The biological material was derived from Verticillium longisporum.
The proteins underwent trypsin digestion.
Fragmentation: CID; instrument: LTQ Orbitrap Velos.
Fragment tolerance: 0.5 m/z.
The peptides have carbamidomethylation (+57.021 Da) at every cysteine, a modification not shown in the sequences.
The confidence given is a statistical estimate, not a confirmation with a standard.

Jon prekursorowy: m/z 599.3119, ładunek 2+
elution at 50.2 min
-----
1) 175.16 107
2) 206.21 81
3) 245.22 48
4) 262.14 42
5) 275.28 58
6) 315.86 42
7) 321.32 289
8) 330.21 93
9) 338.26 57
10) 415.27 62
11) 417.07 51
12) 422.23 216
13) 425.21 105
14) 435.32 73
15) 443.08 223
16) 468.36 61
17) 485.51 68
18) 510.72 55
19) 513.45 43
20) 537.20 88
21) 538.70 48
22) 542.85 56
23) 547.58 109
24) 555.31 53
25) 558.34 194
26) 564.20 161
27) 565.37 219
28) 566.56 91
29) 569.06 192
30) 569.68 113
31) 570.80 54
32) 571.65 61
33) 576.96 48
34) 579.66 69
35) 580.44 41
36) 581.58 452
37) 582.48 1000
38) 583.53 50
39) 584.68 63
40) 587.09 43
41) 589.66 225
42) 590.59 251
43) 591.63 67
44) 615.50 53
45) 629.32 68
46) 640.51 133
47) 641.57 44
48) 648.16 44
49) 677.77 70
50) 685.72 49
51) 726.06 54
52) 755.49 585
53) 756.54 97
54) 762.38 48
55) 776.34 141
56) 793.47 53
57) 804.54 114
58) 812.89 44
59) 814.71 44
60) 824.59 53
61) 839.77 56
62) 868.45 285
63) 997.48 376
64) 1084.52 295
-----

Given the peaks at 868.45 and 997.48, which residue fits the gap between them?
gap=129.03; residue=glutamate (E); residue mass=129.04

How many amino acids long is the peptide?
The peptide has 11 residues.

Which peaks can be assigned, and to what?
755.49 [y7] | 997.48 [y9] | 1084.52 [y10] | 868.45 [y8] | 590.59 [prec-H2O^2] | 443.08 [b4] | 422.23 [y4] | 558.34 [b5] | 569.06 [y5] | 776.34 [b7] | 640.51 [y6] | 425.21 [b4-H2O] | 756.54 [y7 isotope] | 330.21 [b3] | 629.32 [b6] | 415.27 [a4] | 275.28 [y3] | 542.85 [y10^2] | 641.57 [y6 isotope]

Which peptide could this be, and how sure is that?
ISEIDAFFAGK
ID confidence: 0.99
Alternatives: nothing close